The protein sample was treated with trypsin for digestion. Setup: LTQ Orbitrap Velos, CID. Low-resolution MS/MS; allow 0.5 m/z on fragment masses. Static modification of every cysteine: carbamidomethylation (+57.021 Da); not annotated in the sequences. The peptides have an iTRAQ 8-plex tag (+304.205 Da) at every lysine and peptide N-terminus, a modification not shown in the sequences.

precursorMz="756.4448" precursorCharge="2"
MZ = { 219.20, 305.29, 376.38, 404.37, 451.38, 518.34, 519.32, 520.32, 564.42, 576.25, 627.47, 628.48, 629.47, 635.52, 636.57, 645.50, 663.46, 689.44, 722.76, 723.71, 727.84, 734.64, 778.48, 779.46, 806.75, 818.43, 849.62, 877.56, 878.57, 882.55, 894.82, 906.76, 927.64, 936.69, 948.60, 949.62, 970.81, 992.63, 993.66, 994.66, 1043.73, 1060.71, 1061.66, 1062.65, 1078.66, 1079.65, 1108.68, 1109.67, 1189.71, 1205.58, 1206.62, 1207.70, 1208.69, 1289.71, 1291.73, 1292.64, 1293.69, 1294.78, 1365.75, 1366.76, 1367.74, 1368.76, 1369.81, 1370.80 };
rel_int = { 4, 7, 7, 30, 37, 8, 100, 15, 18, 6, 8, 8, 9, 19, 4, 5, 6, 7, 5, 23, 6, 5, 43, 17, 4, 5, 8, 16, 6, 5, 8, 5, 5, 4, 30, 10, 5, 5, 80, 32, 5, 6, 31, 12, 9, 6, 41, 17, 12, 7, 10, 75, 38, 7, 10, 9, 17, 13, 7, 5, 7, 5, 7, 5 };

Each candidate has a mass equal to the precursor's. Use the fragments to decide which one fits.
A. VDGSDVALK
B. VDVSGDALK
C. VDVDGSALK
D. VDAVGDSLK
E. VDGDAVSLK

A fits best.

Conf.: 99%
Assigned peaks:
- 451.38: y1
- 564.42: y2
- 635.52: y3
- 734.64: y4
- 849.62: y5
- 936.69: y6
- 993.66: y7
- 1108.68: y8
- 404.37: b1
- 519.32: b2
- 663.46: b4
- 778.48: b5
- 877.56: b6
- 948.60: b7
- 1061.66: b8
- 645.50: b4-H2O
- 1043.73: b8-H2O
- 376.38: a1
- 520.32: b2 13C
- 636.57: y3 13C
- 779.46: b5 13C
- 878.57: b6 13C
- 949.62: b7 13C
- 994.66: y7 13C
- 1062.65: b8 13C
- 1109.67: y8 13C